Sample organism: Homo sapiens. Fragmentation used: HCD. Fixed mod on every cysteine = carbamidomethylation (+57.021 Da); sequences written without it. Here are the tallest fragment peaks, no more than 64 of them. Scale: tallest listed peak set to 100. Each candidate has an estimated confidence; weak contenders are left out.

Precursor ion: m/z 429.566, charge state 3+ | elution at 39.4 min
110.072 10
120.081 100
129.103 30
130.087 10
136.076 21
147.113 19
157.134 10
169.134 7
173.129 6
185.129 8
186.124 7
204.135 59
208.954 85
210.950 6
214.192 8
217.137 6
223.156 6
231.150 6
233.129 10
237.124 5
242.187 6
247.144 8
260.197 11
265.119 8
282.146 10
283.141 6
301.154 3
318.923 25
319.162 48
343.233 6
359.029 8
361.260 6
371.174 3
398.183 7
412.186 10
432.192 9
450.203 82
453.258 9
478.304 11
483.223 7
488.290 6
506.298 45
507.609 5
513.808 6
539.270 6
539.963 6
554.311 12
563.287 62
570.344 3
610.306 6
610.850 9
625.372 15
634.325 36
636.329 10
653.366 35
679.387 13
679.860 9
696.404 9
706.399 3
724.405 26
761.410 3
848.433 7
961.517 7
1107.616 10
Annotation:
120.081 immonium F
129.103 y1-H2O
130.087 y1-NH3
136.076 immonium Y
147.113 y1
157.134 AL-CO internal
185.129 AL internal
186.124 y2-H2O
204.135 y2
214.192 a2
237.124 TY-CO internal
242.187 b2
265.119 TY internal
282.146 y5^2
301.154 y3-H2O
319.162 y3
343.233 b3
412.186 TYF internal
432.192 y4-H2O
450.203 y4
478.304 a4
483.223 TYFA internal
488.290 b4-H2O
506.298 b4
563.287 y5
625.372 a5
634.325 y6
653.366 b5
706.399 b6-H2O
724.405 b6
Matches:
* KITYFALMDGK (99%)
Chemical formula: C60H95N13O16S
Cleavages seen: 9 of 10
From protein: DnaJ homolog subfamily C member 14 (DNAJC14, Q6Y2X3)
Location: 583-593
Organism: Homo sapiens
Neutral mass: 1285.676 Da